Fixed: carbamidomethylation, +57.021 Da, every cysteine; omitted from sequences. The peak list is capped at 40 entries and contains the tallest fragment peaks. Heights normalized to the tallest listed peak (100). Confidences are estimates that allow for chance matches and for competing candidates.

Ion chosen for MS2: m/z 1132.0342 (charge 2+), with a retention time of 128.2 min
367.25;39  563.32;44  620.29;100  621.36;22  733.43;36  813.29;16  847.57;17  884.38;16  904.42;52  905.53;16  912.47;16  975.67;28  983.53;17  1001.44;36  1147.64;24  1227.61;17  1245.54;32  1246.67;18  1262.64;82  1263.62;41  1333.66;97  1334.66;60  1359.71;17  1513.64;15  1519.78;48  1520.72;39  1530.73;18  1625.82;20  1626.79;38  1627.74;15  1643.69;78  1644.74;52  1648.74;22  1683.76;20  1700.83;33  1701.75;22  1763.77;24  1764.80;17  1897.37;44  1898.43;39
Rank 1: VTIWDEWADENGNLGPVYGK, probability 99%
PTMs: none
Formula: C103H147N25O33
Backbone bonds with an ion: 14 of 19
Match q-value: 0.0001
From protein: Thymidylate synthase (thyA, Q6MID2)
Taxon: Bdellovibrio bacteriovorus
Peak labels:
  620.29 y6
  1333.66 y13
  1262.64 y12
  1643.69 b14
  1334.66 y13 13C
  1644.74 b14 13C
  904.42 y9
  1519.78 y14
  563.32 y5
  1263.62 y12 13C
  1520.72 y14 13C
  367.25 y3
  733.43 y7
  1001.44 b8
  1700.83 b15
  1245.54 b10
  975.67 y17++
  1147.64 y11
  1763.77 y16
  1701.75 b15 13C
  1648.74 y15
  621.36 y6 13C
  1625.82 b14-H2O
  1683.76 b15-NH3
  1530.73 b13
  1246.67 b10 13C
  983.53 b8-H2O
  1764.80 y16 13C
  1227.61 b10-H2O
  1359.71 b11
  847.57 y8
  905.53 y9 13C
  912.47 b7-H2O
  1513.64 b13-NH3

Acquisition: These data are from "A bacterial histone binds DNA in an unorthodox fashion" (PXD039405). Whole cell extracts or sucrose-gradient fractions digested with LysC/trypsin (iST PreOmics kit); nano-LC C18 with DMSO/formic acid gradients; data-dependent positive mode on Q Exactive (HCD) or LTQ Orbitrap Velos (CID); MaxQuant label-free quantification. Recorded for this sample: organism: Bdellovibrio bacteriovorus; material: cells; extract: sucrose gradient top fraction (soluble cytosolic proteins); method: LTQ Orbitrap Velos, CID, 120 min stepped gradient. Digestion protease: trypsin. Note that fragmentation was by CID. The fragment scans are low resolution (about ±0.5 m/z).